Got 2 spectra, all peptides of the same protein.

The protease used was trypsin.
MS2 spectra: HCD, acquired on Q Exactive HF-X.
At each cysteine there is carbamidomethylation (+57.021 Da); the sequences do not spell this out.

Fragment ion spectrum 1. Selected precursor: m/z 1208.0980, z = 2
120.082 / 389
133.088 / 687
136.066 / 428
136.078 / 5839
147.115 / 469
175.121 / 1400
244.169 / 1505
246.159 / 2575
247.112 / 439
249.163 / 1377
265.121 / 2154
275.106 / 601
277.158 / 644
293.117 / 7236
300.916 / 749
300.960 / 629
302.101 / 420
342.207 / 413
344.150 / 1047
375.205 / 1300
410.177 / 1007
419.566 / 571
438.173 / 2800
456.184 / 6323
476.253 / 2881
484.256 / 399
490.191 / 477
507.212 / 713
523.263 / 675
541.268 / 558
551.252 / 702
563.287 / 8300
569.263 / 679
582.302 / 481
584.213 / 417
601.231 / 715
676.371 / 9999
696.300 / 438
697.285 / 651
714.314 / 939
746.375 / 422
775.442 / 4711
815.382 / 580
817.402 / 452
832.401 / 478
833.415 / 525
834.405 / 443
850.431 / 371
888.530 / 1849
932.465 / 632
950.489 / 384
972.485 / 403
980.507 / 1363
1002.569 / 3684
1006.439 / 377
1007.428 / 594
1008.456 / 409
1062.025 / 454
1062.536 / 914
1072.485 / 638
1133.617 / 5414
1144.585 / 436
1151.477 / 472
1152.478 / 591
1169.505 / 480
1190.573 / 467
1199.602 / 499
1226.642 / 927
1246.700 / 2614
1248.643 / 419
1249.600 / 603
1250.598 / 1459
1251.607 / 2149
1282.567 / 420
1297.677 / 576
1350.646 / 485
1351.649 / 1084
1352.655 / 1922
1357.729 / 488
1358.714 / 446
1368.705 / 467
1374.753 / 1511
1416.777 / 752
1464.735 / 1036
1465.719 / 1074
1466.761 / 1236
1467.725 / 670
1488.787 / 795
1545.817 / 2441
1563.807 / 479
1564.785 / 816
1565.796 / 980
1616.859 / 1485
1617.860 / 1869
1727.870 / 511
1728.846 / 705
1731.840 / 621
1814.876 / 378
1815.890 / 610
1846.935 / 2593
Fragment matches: 175.121 is y1, 246.159 is y2, 375.205 is y3, 476.253 is y4, 563.287 is y5, 676.371 is y6, 775.442 is y7, 888.530 is y8, 1002.569 is y9, 1133.617 is y10, 1246.700 is y11, 1374.753 is y12, 1488.787 is y13, 1545.817 is y14, 1616.859 is y15, 1846.935 is y17, 980.507 is y18(2+), 1062.025 is y19(2+), 293.117 is b2, 456.184 is b3, 569.263 is b4, 1169.505 is b10, 1282.567 is b11, 1357.729 is y12-NH3, 275.106 is b2-H2O, 438.173 is b3-H2O, 551.252 is b4-H2O, 1151.477 is b10-H2O, 1152.478 is b10-NH3, 265.121 is a2, 1199.602 is precursor-NH3(2+), 249.163 is int(YI-CO), 277.158 is int(YI), 302.101 is int(N[Deamidated]DA), 344.150 is int(IN[Deamidated]D), 507.212 is int(YIN[Deamidated]D), 136.078 is immonium Y, 1617.860 is y15 isotope
Peptide: EYYIN[Deamidated]DAGNQIMNLVLSTEAR
Certainty: 98%

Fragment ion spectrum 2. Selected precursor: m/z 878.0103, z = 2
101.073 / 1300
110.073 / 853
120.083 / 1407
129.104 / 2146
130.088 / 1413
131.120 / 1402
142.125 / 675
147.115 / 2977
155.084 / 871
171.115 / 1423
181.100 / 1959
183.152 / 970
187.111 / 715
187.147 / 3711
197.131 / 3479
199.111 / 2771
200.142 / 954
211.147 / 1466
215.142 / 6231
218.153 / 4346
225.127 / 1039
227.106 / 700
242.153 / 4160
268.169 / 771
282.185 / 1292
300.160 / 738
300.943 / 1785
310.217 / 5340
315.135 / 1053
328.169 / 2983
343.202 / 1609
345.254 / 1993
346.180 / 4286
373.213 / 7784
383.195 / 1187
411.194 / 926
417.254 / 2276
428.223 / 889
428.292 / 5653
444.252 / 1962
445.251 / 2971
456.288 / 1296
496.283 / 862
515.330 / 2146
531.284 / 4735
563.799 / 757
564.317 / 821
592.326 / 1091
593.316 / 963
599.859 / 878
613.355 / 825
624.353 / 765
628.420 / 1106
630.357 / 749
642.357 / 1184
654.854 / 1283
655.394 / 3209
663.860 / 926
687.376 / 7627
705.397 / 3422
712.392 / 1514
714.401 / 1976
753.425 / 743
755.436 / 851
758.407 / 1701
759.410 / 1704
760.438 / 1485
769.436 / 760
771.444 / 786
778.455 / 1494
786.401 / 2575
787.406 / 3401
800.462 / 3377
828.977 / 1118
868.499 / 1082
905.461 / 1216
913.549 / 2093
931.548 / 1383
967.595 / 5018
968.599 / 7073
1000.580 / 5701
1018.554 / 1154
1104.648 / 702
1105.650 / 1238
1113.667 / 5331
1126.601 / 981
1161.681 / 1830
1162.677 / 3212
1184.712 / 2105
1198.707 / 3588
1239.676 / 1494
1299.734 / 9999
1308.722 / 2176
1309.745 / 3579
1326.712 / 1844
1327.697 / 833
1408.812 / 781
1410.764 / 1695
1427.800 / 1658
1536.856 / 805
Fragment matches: 147.115 is y1, 373.213 is y3, 444.252 is y4, 531.284 is y5, 630.357 is y6, 687.376 is y7, 800.462 is y8, 913.549 is y9, 1000.580 is y10, 1113.667 is y11, 1184.712 is y12, 1299.734 is y13, 1427.800 is y14, 714.401 is y14(2+), 215.142 is b2, 456.288 is b4, 642.357 is b6, 755.436 is b7, 129.104 is y1-H2O, 130.088 is y1-NH3, 1410.764 is y14-NH3, 705.397 is y14-H2O(2+), 197.131 is b2-H2O, 310.217 is b3-H2O, 187.147 is a2, 428.292 is a4, 300.160 is int(N[Deamidated]AL), 315.135 is int(QN[Deamidated]A), 343.202 is int(TLQ), 428.223 is int(LQN[Deamidated]A), 101.073 is immonium Q
Peptide: ITLQN[Deamidated]ALSLIGVSAPEK
Certainty: 99%

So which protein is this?
Arginine--tRNA ligase (argS, A0A2X0RJB0, Brochothrix thermosphacta).

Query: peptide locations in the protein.
EYYINDAGNQIMNLVLSTEAR (166-186), ITLQNALSLIGVSAPEK (541-557).

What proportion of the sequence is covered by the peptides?
38 of 558 residues covered (7%).